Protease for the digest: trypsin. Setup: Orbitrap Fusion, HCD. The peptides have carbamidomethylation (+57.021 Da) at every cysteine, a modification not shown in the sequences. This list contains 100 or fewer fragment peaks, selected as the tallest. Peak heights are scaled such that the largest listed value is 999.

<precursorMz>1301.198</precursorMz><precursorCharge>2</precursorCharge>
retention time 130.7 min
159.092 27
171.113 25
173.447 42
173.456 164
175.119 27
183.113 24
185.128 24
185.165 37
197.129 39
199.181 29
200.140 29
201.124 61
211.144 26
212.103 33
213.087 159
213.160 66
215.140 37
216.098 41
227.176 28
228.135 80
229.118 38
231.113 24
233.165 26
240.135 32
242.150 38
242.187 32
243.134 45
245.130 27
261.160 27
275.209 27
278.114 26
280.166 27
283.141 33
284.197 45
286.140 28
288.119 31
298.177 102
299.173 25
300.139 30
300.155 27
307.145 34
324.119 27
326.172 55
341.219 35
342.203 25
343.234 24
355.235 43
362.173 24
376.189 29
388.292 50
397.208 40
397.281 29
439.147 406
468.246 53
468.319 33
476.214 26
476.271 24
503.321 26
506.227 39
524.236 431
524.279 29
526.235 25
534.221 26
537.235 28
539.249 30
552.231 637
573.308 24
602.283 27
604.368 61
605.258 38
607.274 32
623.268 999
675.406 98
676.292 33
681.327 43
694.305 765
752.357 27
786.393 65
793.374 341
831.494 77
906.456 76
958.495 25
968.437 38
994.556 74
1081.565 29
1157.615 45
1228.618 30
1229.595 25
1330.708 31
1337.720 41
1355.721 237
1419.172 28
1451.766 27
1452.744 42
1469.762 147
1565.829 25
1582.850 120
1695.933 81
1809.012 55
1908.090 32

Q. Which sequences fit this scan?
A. {"[Gln->pyro-Glu]-QDPDIAAVLIINPTYYGVATDIKK": "99%"}

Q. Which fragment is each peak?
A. 171.113 int(AV), 185.128 int(IA), 185.165 int(VL-CO), 199.181 int(LI-CO), 200.140 int(IN-CO), 201.124 int(DI-CO), 212.103 int(NP), 213.087 int(DP), 213.160 int(VL), 227.176 int(LI), 228.135 int(IN), 229.118 int(DI), 242.150 int(AAV), 242.187 int(IK), 275.209 y2, 284.197 int(AVL), 288.119 int(ATD), 300.155 int(DIA), 324.119 b3, 326.172 int(PDI), 341.219 int(IIN), 355.235 int(IAAV), 362.173 int(PTY), 388.292 y3, 397.208 int(PDIA), 397.281 int(AVLI), 439.147 b4, 468.246 int(PDIAA), 476.214 int(NPTY), 503.321 y4, 524.236 a5, 534.221 b5-H2O, 552.231 b5, 604.368 y5, 605.258 b6-H2O, 623.268 b6, 675.406 y6, 676.292 b7-H2O, 681.327 int(PTYYGV), 694.305 b7, 793.374 b8, 831.494 y8, 906.456 b9, 994.556 y9, 1157.615 y10, 1337.720 y12-H2O, 1355.721 y12, 1451.766 y13-H2O, 1452.744 y13-NH3, 1469.762 y13, 1565.829 y14-NH3, 1582.850 y14, 1695.933 y15, 1809.012 y16, 1908.090 y17

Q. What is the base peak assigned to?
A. The peak at m/z 623.268 is b6: the first 6 residues (QDPDIA), charge 1+.

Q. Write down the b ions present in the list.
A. b3, b4, b5, b6, b7, b8 and b9.

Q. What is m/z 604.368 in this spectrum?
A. That's y5 at m/z 604.368, in other words the last 5 residues (TDIKK), charge 1+.

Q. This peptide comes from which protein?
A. arginase (cad, D5RE99), residues 161 to 184.